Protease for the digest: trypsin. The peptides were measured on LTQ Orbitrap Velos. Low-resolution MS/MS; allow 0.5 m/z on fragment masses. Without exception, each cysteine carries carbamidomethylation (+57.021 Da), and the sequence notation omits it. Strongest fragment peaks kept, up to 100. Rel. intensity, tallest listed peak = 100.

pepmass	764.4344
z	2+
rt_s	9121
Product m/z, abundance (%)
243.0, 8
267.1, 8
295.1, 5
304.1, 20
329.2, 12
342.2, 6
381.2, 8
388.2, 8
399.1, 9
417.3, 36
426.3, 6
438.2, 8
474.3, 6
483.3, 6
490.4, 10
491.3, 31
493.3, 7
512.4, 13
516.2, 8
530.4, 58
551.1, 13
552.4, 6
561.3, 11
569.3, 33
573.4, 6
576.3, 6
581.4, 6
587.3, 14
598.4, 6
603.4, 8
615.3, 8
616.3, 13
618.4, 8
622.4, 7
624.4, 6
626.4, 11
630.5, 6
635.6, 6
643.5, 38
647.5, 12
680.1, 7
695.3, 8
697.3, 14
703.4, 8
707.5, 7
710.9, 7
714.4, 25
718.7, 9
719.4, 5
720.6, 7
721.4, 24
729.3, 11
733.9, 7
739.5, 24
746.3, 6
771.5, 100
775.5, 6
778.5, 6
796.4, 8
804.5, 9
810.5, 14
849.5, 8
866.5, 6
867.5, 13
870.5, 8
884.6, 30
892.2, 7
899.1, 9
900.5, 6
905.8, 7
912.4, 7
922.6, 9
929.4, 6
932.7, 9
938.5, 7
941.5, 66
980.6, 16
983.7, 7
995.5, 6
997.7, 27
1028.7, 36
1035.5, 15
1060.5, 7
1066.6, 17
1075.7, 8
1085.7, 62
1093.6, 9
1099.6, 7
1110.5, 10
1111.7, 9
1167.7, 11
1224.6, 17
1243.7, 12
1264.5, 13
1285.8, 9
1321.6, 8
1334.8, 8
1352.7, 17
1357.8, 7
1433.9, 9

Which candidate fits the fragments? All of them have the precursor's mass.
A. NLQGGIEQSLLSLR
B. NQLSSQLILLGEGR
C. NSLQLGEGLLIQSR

Choose B, NQLSSQLILLGEGR. Matched b and y ions per candidate: 2 for A, 13 for B and 5 for C.

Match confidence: 99%
Fragment matches:
771.5: b7
1085.7: y10
530.4: b5
643.5: y12^2+
884.6: b8
997.7: b9
739.5: y7-H2O
980.6: b9-NH3 or y9-H2O
512.4: b5-H2O
867.5: b8-NH3
626.4: y6-H2O
1167.7: b11
1285.8: y12
243.0: b2
870.5: y8
707.5: y13^2+
630.5: a6
866.5: b8-H2O
426.3: b4-NH3